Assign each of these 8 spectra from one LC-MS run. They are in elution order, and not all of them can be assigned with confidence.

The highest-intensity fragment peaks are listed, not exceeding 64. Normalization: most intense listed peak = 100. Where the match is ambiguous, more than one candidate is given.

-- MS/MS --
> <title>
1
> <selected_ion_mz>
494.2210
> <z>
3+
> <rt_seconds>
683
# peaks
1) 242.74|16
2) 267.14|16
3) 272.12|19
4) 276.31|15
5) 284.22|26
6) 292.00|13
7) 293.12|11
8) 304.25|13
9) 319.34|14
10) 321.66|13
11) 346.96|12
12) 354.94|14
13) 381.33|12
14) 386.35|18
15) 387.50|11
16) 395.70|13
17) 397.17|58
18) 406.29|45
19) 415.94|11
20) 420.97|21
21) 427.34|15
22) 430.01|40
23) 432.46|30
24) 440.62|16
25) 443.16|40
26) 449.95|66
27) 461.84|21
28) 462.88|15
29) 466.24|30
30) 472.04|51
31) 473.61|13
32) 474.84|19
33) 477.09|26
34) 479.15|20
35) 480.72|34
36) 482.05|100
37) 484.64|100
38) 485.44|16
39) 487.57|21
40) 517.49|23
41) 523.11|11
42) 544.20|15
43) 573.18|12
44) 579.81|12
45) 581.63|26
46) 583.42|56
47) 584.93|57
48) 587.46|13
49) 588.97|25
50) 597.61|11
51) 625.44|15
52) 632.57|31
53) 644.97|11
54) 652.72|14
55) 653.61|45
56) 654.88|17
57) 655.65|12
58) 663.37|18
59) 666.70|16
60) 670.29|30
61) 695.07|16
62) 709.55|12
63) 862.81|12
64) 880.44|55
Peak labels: 449.95 is y8^2+ | 583.42 is b6 | 406.29 is y7^2+ | 670.29 is b7 | 466.24 is b5-H2O | 284.22 is b3 | 276.31 is y2 | 625.44 is y5
Rank 1: PDAEAVSGETM[+15.9949]TEK
How sure: tentative, 50%

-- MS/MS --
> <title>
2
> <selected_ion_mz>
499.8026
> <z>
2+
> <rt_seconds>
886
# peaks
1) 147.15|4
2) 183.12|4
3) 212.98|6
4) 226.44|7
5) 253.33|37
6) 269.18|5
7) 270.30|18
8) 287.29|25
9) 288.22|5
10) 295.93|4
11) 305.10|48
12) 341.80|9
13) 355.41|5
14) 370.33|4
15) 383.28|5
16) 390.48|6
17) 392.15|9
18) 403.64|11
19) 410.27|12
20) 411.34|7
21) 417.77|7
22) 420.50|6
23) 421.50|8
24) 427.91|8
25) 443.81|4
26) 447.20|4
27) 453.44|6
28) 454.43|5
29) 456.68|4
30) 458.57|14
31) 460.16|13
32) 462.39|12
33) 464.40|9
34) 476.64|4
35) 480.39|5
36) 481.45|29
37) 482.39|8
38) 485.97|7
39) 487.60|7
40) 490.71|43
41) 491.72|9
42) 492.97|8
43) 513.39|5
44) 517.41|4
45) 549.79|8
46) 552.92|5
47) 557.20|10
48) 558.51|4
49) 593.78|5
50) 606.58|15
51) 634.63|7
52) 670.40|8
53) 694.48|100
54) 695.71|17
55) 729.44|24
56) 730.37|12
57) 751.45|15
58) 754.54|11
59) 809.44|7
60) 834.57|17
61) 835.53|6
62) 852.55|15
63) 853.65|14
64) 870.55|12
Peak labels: 694.48 is b6 | 305.10 is y3 | 490.71 is parent-H2O^2+ | 253.33 is b2-NH3 | 287.29 is y3-H2O | 729.44 is y7 | 270.30 is b2 | 834.57 is b8-H2O | 852.55 is b8 | 751.45 is b7 | 462.39 is b4-H2O | 730.37 is y7 M+1 | 480.39 is b4 | 147.15 is y1
Rank 1: LRPLVDGTK
How sure: confident, 99%

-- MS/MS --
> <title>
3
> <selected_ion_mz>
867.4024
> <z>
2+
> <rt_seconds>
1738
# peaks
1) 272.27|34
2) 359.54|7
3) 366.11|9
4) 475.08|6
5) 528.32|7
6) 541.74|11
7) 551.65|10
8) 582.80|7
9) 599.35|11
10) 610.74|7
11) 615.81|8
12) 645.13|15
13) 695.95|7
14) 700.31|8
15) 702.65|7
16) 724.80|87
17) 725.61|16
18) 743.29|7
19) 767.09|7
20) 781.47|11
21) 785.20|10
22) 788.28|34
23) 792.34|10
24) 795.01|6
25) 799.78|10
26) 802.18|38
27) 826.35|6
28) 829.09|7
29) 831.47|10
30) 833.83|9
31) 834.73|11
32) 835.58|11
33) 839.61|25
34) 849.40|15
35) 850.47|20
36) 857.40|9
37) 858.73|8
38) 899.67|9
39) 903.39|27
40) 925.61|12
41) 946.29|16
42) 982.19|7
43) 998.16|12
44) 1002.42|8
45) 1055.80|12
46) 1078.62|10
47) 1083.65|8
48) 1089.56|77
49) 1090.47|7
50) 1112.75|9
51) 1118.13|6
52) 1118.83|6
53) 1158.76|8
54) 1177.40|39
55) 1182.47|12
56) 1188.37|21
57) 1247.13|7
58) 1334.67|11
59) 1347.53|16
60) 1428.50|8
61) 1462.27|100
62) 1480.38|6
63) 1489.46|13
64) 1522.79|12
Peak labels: 724.80 is y13^2+ | 1089.56 is y10 | 272.27 is y2 | 788.28 is y7 | 903.39 is y8 | 1188.37 is y11 | 946.29 is b9 | 1347.53 is b13 | 645.13 is b6 | 781.47 is y14^2+ | 599.35 is y5-NH3 | 831.47 is b8 | 366.11 is b4-NH3 | 1002.42 is y9 | 528.32 is b5-H2O
Rank 1: N[+0.9840]GLPYVSVDGDQTDPR
How sure: confident, 98%

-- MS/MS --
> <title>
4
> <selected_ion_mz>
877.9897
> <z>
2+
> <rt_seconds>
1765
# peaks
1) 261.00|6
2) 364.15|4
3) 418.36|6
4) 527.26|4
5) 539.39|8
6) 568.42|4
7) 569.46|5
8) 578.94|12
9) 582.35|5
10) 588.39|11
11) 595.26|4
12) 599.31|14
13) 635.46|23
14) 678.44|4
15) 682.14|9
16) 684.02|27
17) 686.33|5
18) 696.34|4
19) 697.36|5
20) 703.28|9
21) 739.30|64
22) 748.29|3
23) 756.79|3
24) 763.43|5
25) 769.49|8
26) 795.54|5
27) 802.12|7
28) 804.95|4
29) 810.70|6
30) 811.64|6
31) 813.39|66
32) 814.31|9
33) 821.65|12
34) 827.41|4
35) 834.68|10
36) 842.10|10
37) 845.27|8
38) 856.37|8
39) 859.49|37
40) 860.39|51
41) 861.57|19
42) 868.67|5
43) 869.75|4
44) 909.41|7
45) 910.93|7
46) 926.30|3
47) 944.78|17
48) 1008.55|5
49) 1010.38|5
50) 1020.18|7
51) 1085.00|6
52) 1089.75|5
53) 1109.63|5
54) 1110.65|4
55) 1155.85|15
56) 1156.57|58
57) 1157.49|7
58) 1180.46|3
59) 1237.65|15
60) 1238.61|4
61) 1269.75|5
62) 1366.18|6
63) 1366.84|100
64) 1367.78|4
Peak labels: 944.78 is b10 | 1237.65 is y12 | 845.27 is b9 | 909.41 is y8 | 1008.55 is y9 | 697.36 is y6 | 1109.63 is y10 | 827.41 is b9-H2O | 568.42 is y5 | 1110.65 is y10 M+1 | 1238.61 is y12 M+1
Rank 1: GFQALGATVVIEHGQVK via the M+1 peak
How sure: leaning, 75%

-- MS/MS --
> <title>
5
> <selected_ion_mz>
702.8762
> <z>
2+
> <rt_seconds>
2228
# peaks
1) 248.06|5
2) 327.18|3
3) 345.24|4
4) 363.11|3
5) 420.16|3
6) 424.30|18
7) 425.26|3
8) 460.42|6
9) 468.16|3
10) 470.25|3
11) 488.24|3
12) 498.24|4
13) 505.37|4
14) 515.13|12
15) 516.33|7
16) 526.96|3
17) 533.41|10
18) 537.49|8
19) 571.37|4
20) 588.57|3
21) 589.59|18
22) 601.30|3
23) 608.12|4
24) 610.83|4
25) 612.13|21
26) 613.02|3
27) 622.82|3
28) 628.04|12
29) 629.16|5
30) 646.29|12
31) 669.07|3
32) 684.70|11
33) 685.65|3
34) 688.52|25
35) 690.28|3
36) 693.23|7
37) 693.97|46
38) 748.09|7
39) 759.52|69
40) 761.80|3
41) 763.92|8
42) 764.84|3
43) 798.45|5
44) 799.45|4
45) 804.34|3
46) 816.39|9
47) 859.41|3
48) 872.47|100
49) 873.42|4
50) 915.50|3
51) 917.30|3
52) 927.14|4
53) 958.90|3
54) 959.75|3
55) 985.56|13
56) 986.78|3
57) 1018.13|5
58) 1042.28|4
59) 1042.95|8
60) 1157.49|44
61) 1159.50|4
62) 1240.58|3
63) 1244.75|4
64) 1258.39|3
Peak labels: 872.47 is y8 | 759.52 is y7 | 693.97 is parent-H2O^2+ | 1157.49 is y11 | 688.52 is y6 | 589.59 is y5 | 985.56 is y9 | 646.29 is b6 | 515.13 is b5-H2O | 533.41 is b5 | 816.39 is b8 | 460.42 is y4 | 798.45 is b8-H2O | 248.06 is b2 | 505.37 is a5 | 571.37 is y5-H2O | 873.42 is y8 M+1 | 1159.50 is b11 | 1244.75 is y12 | 363.11 is b3 | 420.16 is b4 | 1240.58 is b12-H2O
Rank 1: C[+57.0215]SN[+0.9840]GIIAVETIVK
How sure: confident, 99%

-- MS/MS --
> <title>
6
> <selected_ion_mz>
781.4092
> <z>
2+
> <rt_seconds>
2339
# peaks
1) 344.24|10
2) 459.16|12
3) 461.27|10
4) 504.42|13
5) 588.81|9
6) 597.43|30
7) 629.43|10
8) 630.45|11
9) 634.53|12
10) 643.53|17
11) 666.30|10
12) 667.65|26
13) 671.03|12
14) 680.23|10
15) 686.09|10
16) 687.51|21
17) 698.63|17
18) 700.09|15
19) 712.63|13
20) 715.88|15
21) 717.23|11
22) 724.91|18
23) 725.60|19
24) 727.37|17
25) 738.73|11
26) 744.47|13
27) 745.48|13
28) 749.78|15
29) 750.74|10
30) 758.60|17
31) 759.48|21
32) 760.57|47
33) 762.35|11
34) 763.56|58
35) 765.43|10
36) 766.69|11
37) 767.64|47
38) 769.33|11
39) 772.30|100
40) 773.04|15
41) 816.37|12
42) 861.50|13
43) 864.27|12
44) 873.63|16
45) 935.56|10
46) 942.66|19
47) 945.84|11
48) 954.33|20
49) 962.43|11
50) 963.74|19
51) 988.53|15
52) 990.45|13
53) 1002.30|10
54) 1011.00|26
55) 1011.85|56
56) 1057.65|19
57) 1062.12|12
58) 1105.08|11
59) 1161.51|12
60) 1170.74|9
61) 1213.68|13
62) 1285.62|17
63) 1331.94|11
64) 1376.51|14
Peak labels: 772.30 is parent-H2O^2+ | 759.48 is y7 | 724.91 is y13^2+ | 504.42 is y5 | 816.37 is y8 | 344.24 is b3
Rank 1: IMVLC[+57.0215]EGRVTGIVD
How sure: tentative, 60%

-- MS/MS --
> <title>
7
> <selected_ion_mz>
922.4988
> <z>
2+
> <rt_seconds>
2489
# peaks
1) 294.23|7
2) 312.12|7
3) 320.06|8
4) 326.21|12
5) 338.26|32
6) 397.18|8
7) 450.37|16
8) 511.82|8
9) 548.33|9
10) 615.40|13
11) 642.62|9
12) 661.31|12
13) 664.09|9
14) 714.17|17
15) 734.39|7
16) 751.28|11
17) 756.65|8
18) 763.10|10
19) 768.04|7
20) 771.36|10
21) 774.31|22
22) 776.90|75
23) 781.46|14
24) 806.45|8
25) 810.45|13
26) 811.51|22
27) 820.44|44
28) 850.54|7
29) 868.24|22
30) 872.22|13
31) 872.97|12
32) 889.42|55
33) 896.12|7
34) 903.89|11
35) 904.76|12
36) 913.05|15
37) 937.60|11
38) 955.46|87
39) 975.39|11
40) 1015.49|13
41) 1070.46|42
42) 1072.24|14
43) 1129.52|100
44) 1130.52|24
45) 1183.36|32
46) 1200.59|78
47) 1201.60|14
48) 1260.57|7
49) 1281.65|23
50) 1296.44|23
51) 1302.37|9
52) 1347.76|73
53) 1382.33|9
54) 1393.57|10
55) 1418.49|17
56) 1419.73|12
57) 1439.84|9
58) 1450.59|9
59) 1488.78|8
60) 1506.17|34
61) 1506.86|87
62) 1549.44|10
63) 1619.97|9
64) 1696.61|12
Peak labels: 955.46 is y9 | 1506.86 is y14 | 776.90 is b15^2+ | 889.42 is b8 | 820.44 is b16^2+ | 1070.46 is y10 | 1183.36 is y11 | 338.26 is b3 | 1296.44 is y12 | 1281.65 is b12 | 774.31 is b7 | 810.45 is y15^2+ | 661.31 is b6 | 771.36 is y7 | 1439.84 is b14 | 1619.97 is y15 | 548.33 is b5 | 320.06 is b3-H2O | 1488.78 is y14-H2O | 768.04 is b15-H2O^2+
Rank 1: SHLPIIIDPSHATGLSW
How sure: fairly confident, 90%

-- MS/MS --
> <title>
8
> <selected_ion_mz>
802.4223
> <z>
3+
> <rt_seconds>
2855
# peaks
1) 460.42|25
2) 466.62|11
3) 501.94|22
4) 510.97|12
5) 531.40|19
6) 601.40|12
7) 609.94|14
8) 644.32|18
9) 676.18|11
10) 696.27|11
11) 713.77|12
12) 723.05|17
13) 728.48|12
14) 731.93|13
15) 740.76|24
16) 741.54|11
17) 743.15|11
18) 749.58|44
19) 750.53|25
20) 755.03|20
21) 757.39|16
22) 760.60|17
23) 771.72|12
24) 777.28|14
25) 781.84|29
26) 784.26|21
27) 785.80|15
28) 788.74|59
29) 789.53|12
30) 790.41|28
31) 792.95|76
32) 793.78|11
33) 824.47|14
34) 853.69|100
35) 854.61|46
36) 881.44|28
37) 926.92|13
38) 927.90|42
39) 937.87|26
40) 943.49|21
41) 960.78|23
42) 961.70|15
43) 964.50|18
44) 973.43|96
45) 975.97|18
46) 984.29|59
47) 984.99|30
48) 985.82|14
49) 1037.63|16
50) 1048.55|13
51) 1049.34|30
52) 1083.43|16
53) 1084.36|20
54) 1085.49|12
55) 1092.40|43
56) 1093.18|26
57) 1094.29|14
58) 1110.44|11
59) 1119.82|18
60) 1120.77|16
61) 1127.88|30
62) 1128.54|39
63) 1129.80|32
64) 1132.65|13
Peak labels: 973.43 is b20^2+ | 881.44 is b18^2+ | 460.42 is y4 | 943.49 is y9 | 531.40 is y5 | 644.32 is y6 | 757.39 is y7 | 731.93 is b15^2+ | 1132.65 is b11 | 696.27 is b14^2+
Rank 1: KVYGPDGGQMVTASADALIAEIAK
How sure: fairly confident, 90%

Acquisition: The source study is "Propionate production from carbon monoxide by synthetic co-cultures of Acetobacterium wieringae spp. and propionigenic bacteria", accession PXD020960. The study covers Acetobacterium wieringae and Anaerotignum neopropionicum DSM 3847. Cell pellets lysed in SDS buffer with sonication; 60 µg protein run shortly on SDS-PAGE, lane cut into four slices, reduced, alkylated, in-gel trypsin digested, C18 cleanup; nanoLC C18 reversed phase, LTQ-Orbitrap XL positive mode, data-dependent CID MS/MS, label-free quantitation. The sample: strain: Acetobacterium wieringae strain JM + Anaerotignum neopropionicum DSM 3847; material: cell pellet; treatment: carbon monoxide with 20 mM acetate; medium: basal medium with 1 mM formate, 0.1 g/L yeast extract, 20 mM acetate, CO/N2/CO2 (50:30:20) headspace; time: day 4; extract: SDS lysate, in-gel trypsin digest; fraction: gel slice 2. Enzyme used for proteolysis: trypsin. MS2 fragmentation method: CID. The fragment scans are low resolution (about ±0.5 m/z).